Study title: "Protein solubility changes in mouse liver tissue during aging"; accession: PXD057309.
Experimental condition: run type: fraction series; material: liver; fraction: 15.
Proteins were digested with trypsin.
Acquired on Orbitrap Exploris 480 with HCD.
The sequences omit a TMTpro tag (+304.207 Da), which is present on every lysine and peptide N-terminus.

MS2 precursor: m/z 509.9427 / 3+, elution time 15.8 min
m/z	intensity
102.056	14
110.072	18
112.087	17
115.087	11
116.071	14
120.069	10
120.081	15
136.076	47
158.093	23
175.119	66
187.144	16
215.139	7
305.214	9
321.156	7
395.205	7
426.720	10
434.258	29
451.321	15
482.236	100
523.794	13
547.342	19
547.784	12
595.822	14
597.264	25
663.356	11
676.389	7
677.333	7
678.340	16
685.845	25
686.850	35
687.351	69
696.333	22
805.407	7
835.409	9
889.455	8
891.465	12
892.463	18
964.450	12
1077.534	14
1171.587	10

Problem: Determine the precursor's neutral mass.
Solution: By the relation M = (m/z − 1.00728) × 3, M is 1526.806 Da.

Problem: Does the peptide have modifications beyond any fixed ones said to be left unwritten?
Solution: The answer is no.

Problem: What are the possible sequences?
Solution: ELERVDSGYR
Match confidence: confident

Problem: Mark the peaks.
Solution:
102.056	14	Imm-E
110.072	18	unknown
112.087	17	Imm-R-NH3
115.087	11	unknown
116.071	14	unknown
120.069	10	unknown
120.081	15	unknown
136.076	47	Imm-Y
158.093	23	y1-NH3
175.119	66	y1
187.144	16	unknown
215.139	7	unknown
305.214	9	intact tag
321.156	7	y2-NH3
395.205	7	y3
426.720	10	y7(2+)
434.258	29	b1
451.321	15	unknown
482.236	100	y4
523.794	13	b6(2+)
547.342	19	b2
547.784	12	y9(2+)
595.822	14	b8(2+)
597.264	25	y5
663.356	11	unknown
676.389	7	b3
677.333	7	unknown
678.340	16	unknown
685.845	25	unknown
686.850	35	unknown
687.351	69	unknown
696.333	22	y6
805.407	7	unknown
835.409	9	y7-NH3
889.455	8	unknown
891.465	12	unknown
892.463	18	unknown
964.450	12	y8-NH3
1077.534	14	y9-NH3
1171.587	10	unknown

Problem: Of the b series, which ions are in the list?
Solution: b1, b2, b3, b6 and b8.

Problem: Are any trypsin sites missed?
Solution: Cleavage was missed after R4, for a total of 1.

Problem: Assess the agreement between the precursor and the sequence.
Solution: m/z (calc) = 509.9411; error = +3.2 ppm.